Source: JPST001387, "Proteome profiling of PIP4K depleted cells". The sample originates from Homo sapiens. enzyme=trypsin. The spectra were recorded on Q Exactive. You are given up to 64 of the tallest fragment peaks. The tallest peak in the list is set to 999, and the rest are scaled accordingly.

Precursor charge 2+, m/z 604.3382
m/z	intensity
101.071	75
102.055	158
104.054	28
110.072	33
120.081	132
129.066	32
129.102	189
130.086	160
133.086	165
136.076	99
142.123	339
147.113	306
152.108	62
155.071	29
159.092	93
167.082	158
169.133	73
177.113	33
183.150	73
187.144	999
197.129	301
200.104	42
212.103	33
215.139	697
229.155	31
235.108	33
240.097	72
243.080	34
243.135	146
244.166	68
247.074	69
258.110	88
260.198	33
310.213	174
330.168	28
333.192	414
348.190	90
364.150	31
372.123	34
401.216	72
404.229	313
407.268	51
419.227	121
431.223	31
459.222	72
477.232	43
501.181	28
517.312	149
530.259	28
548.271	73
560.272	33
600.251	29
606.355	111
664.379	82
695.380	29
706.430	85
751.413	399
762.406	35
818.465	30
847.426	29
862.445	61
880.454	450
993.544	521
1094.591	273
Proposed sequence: ITLESFLAWK
Probability: 99%
Alternative assignments: none
Mods: none; Molecular formula: C59H90N12O15; Theoretical neutral mass: 1206.6649 Da; Matched intensity: 72%; From protein: Zinc finger CCCH domain-containing protein 15 (ZC3H15, Q8WU90); Position in protein: 250-259; Protein's organism: Homo sapiens; Precursor neutral mass: 1206.662 Da; Order not shown by the fragments: none
Explained peaks:
  147.113 y1
  333.192 y2
  404.229 y3
  517.312 y4
  664.379 y5
  751.413 y6
  880.454 y7
  993.544 y8
  1094.591 y9
  215.139 b2
  129.102 y1-H2O
  130.086 y1-NH3
  862.445 y7-H2O
  197.129 b2-H2O
  310.213 b3-H2O
  187.144 a2
  235.108 SF internal
  243.135 LE internal
  330.168 LES internal
  348.190 SFL internal
  364.150 ESF internal
  419.227 SFLA internal
  477.232 LESF internal
  102.055 immonium E
  120.081 immonium F
  159.092 immonium W